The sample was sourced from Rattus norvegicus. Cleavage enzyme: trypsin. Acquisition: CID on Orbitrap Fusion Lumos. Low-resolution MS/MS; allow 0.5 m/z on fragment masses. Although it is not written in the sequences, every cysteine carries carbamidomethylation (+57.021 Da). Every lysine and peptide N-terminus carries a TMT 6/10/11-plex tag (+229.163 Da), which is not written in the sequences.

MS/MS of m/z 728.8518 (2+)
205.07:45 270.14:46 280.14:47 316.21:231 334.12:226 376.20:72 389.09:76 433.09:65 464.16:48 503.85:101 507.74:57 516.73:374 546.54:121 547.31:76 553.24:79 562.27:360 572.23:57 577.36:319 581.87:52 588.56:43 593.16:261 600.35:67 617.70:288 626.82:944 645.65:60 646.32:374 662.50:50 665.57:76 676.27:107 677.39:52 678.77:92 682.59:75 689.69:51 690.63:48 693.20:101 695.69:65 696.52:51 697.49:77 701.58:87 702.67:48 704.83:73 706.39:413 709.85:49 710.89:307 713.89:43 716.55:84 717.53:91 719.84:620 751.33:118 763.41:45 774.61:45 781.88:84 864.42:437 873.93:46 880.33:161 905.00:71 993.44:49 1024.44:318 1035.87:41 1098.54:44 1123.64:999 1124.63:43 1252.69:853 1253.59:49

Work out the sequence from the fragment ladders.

The precursor at m/z 728.8518 with charge 2+ has a neutral mass of 1455.689 Da.

y ladder from the C-terminus, baseline water + proton = 19.018:
y1 205.07: +186.05 = W
y2 334.12: +129.05 = E
y3 433.09: +98.97 = V
y4 593.16: +160.07 = C(+57.02)
y6 751.33: +158.17 = tentatively A + S, or G + T, order unknown
y7 880.33: +129.00 = E
y8 993.44: +113.11 = L/I
Delta (MH+ - last y): 463.26 = tentatively A + Y, or F + S, or H + P, or M(+15.99) + S, after taking off the terminal +229.16, order unknown

b series, N-terminal residue first, counted from a proton (1.007):
b2 464.16: +463.15 = tentatively A + Y, or F + S, or H + P, or M(+15.99) + S, after taking off the terminal +229.16, order unknown
b3 577.36: +113.20 = L/I
b4 706.39: +129.03 = E
b5 763.41: +57.02 = G
b6 864.42: +101.01 = T
b7 1024.44: +160.02 = C(+57.02)
b8 1123.64: +99.20 = V
b9 1252.69: +129.05 = E
What is left from the last b ion to MH+ less water: 186.00 = W

Putting the steps together: [gap 463.15]LEGTCVEW. This is not a full sequence. Each L may be isoleucine.

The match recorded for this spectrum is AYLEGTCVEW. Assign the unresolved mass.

Gap 463.15 -> [TMT6plex]-AY (463.263)
The peptide's calculated mass is 1455.691 Da.

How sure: secure, 99%
Fragment ions: 1123.64 [b8], 1252.69 [b9], 719.84 [prec-H2O++], 864.42 [b6], 706.39 [b4], 577.36 [b3], 1024.44 [b7], 593.16 [y4], 316.21 [y2-H2O], 334.12 [y2], 880.33 [y7], 751.33 [y6], 676.27 [y5-H2O], 433.09 [y3], 677.39 [y5-H2O isotope], 993.44 [y8], 1253.59 [b9 isotope], 464.16 [b2], 205.07 [y1], 763.41 [b5], 1124.63 [b8 isotope]